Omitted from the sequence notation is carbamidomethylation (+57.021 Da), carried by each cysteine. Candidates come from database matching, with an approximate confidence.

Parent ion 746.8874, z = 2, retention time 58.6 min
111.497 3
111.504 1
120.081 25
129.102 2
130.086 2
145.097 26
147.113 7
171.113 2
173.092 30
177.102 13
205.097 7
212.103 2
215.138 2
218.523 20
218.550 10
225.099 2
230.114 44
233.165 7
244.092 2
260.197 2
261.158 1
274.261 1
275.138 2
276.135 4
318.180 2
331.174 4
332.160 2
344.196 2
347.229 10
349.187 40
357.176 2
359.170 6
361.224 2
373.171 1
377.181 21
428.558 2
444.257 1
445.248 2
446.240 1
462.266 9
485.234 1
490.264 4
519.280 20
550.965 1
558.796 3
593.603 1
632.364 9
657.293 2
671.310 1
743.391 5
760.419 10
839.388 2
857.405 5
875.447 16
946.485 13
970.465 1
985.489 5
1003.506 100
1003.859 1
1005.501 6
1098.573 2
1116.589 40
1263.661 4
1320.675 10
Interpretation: TAGFIGADQLGDSLK
Certainty: 0.99
Other contenders: none
Modified residues: none; Formula: C65H105N17O23; Theoretical neutral mass: 1491.7569 Da; Error: +2.2 ppm; Cleavages seen: 12 of 14; Protein match: Malate dehydrogenase, mitochondrial (Mdh2, Q9VEB1); Protein's organism: Drosophila melanogaster; Observed mass: 1491.760 Da; Order taken from the database: T1-A2, G11-D12
Peak assignments:
147.113 y1
260.197 y2
347.229 y3
519.280 y5
632.364 y6
760.419 y7
875.447 y8
946.485 y9
1003.506 y10
1116.589 y11
558.796 y11++
1263.661 y12
1320.675 y13
173.092 b2
230.114 b3
377.181 b4
490.264 b5
129.102 y1-H2O
130.086 y1-NH3
743.391 y7-NH3
985.489 y10-H2O
1098.573 y11-H2O
212.103 b3-H2O
359.170 b4-H2O
145.097 a2
349.187 a4
171.113 internal-IG
177.102 internal-GF-CO
205.097 internal-GF
233.165 internal-FI-CO
244.092 internal-DQ
261.158 internal-FI
276.135 internal-AGF
318.180 internal-GFI
357.176 internal-DQL
373.171 internal-LGDS
120.081 imm F

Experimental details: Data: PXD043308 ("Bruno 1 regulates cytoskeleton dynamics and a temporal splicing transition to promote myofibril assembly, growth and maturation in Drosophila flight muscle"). The sample was taken from Drosophila melanogaster. Experimental condition: material: flight muscle. Digested with trypsin. The mass spectrometer used was Q Exactive HF, with HCD as the fragmentation method.